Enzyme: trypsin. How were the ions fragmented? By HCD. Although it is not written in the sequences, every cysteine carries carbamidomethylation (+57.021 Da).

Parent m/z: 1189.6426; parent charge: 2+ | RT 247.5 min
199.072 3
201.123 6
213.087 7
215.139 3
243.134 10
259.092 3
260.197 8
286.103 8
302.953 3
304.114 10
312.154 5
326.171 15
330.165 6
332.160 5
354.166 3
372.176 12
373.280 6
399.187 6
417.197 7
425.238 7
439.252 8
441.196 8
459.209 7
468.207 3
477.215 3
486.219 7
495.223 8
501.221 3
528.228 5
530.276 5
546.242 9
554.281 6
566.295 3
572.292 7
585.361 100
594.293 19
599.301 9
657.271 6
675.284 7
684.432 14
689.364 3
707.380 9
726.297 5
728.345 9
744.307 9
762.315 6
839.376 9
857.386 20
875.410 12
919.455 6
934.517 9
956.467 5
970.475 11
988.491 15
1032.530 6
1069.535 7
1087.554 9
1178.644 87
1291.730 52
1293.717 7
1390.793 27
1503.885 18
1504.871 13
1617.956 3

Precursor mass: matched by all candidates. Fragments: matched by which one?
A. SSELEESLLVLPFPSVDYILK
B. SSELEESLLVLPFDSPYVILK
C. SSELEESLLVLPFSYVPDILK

Selected: C, SSELEESLLVLPFSYVPDILK. Matched b and y ions by option: 15 for A, 15 for B and 17 for C.

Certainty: 99%
Annotation: {"201.123": "internal-SL", "213.087": "internal-PD", "215.139": "internal-EL-CO", "243.134": "internal-EL", "259.092": "internal-EE", "260.197": "y_2+", "286.103": "b_3-H2O+", "304.114": "b_3+", "312.154": "internal-VPD", "326.171": "internal-PDI", "330.165": "internal-SEL", "332.160": "internal-PFS", "354.166": "internal-ELE-H2O", "372.176": "internal-ELE", "373.280": "y_3+", "399.187": "b_4-H2O+", "417.197": "b_4+", "425.238": "internal-VPDI", "439.252": "internal-PDIL", "459.209": "internal-SELE", "495.223": "internal-PFSY", "501.221": "internal-ELEE", "528.228": "b_5-H2O+", "546.242": "b_5+", "585.361": "y_5+", "594.293": "internal-PFSYV", "657.271": "b_6-H2O+", "675.284": "b_6+", "684.432": "y_6+", "744.307": "b_7-H2O+", "762.315": "b_7+", "857.386": "b_8-H2O+", "875.410": "b_8+", "934.517": "y_8+", "970.475": "b_9-H2O+", "988.491": "b_9+", "1069.535": "b_10-H2O+", "1087.554": "b_10+", "1178.644": "y_10+", "1291.730": "y_11+", "1390.793": "y_12+", "1503.885": "y_13+"}